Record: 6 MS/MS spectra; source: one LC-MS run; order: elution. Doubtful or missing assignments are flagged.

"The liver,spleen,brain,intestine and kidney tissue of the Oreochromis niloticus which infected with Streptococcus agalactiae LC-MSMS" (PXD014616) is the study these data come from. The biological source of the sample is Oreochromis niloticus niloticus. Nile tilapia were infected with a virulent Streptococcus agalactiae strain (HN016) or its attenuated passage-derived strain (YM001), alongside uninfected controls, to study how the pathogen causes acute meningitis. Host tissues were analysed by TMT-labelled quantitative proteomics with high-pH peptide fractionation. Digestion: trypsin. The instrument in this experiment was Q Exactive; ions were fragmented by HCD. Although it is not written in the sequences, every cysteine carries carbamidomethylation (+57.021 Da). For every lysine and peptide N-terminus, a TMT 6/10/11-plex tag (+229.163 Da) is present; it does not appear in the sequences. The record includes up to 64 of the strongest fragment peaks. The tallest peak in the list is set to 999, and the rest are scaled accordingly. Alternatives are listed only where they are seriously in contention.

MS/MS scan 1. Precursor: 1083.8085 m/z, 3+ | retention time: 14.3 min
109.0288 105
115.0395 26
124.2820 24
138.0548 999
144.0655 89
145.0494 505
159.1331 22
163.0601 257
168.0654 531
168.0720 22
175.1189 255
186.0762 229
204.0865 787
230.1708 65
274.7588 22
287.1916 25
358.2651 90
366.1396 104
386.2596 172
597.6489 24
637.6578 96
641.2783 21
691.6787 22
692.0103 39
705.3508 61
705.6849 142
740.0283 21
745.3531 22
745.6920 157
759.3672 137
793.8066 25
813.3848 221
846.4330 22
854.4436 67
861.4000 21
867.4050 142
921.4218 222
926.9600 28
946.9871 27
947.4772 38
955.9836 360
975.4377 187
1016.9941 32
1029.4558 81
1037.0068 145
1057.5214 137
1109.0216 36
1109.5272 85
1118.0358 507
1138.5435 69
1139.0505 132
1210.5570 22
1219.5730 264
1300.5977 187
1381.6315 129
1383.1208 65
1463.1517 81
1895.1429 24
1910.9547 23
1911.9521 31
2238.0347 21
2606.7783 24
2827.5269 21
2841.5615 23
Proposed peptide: no reliable match
Measured neutral mass: 3248.404 Da

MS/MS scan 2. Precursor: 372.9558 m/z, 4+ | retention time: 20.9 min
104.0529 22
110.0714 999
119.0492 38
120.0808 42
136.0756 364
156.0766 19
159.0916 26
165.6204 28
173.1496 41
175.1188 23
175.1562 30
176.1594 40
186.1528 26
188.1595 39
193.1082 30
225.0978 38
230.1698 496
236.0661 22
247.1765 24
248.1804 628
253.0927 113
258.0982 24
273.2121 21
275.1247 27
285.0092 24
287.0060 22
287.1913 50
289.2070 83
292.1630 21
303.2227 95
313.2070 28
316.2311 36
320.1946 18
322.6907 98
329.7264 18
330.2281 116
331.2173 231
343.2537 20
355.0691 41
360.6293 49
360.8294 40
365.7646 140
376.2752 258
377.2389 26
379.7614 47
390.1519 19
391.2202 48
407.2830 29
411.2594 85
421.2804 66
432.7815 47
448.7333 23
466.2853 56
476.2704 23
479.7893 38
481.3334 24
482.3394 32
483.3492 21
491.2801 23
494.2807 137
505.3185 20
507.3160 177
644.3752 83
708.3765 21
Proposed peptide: TYVDHHMK (confidence 0.99)
Theoretical neutral mass: 1487.7961 Da; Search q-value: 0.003; Measured neutral mass: 1487.794 Da
Assigned peaks: 110.0714 is imm H | 230.1698 is tag ion | 136.0756 is imm Y | 376.2752 is y1 | 331.2173 is b1 | 507.3160 is y2 | 494.2807 is b2 | 253.0927 is int(DH) | 322.6907 is y3++ | 303.2227 is a1 | 644.3752 is y3 | 466.2853 is a2 | 391.2202 is y4++ | 225.0978 is int(DH-CO) | 275.1247 is int(HH) | 476.2704 is b2-H2O | 448.7333 is y5++ | 104.0529 is imm M | 708.3765 is b4 | 390.1519 is int(DHH)

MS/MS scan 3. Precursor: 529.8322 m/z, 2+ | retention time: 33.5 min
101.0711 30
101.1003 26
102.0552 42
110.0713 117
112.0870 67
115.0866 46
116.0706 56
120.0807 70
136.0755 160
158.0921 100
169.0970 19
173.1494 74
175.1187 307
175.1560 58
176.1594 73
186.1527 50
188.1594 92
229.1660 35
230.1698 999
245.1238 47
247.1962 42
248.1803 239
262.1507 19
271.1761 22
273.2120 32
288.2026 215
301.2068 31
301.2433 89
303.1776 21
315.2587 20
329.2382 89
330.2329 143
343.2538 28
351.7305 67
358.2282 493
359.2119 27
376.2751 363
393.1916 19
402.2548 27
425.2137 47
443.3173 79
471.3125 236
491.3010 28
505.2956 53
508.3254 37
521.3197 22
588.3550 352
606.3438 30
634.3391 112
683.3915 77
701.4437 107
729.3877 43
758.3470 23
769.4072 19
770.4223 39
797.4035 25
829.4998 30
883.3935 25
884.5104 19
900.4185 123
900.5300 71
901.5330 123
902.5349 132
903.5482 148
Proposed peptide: none found
Measured neutral mass: 1057.650 Da

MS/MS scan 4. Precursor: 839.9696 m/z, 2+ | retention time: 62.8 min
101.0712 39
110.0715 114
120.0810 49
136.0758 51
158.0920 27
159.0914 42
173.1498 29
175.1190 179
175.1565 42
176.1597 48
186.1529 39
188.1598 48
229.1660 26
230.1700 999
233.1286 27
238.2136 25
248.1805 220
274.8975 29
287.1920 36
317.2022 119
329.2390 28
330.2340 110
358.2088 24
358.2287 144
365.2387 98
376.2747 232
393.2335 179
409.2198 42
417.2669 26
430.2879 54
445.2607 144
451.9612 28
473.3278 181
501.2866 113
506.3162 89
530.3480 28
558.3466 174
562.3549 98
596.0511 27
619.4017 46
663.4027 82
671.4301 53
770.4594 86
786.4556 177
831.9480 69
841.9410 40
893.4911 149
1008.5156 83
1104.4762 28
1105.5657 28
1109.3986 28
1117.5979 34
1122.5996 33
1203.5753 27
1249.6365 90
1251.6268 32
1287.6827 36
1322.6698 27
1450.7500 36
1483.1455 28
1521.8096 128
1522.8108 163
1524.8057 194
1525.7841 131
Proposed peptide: GASIIDTETWK (confidence 0.98)
Theoretical neutral mass: 1677.9343 Da; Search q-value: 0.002; Measured neutral mass: 1677.925 Da
Assigned peaks: 230.1700 is tag ion | 376.2747 is y1 | 786.4556 is b6 | 558.3466 is b4 | 893.4911 is y5 | 358.2287 is b2 | 445.2607 is b3 | 330.2340 is a2 | 562.3549 is y2 | 1008.5156 is y6 | 663.4027 is y3 | 671.4301 is b5 | 159.0914 is imm W | 287.1920 is b1 | 1117.5979 is b9 | 530.3480 is a4 | 417.2669 is a3

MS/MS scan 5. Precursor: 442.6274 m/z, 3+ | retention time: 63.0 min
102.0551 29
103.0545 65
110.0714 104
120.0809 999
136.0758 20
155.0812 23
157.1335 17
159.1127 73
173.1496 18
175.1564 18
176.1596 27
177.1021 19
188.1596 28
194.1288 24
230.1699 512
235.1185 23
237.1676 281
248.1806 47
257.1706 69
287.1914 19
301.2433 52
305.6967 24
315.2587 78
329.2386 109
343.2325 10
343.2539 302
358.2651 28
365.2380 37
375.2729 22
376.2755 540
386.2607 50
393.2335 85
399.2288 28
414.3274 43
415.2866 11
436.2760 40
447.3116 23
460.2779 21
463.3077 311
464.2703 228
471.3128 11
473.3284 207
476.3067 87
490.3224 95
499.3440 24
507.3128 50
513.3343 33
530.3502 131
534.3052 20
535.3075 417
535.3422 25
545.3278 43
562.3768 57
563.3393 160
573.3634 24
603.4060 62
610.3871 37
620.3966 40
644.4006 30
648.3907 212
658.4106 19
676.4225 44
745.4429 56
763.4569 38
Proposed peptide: LFLLPHK (confidence 0.45)
Measured neutral mass: 1324.860 Da
Assigned peaks: 120.0809 is imm F | 376.2755 is y1 | 230.1699 is tag ion | 343.2539 is b1 | 110.0714 is imm H | 490.3224 is b2 | 315.2587 is a1 | 257.1706 is y2++ | 603.4060 is b3 | 610.3871 is y3 | 513.3343 is y2 | 358.2651 is y1-H2O | 305.6967 is y3++

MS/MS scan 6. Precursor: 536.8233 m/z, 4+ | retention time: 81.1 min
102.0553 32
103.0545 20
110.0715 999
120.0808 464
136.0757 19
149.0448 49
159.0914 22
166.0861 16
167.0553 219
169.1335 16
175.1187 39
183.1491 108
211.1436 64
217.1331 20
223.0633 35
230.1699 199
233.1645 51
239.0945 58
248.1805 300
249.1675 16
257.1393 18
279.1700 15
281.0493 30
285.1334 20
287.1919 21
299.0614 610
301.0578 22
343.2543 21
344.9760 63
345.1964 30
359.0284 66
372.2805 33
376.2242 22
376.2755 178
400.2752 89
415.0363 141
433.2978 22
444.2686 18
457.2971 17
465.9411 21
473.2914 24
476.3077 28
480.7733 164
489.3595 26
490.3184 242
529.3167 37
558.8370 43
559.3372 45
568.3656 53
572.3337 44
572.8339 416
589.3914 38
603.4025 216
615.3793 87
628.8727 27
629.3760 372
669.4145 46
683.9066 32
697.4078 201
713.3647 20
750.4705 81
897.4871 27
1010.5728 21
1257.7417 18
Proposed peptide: no peptide assigned
Measured neutral mass: 2143.264 Da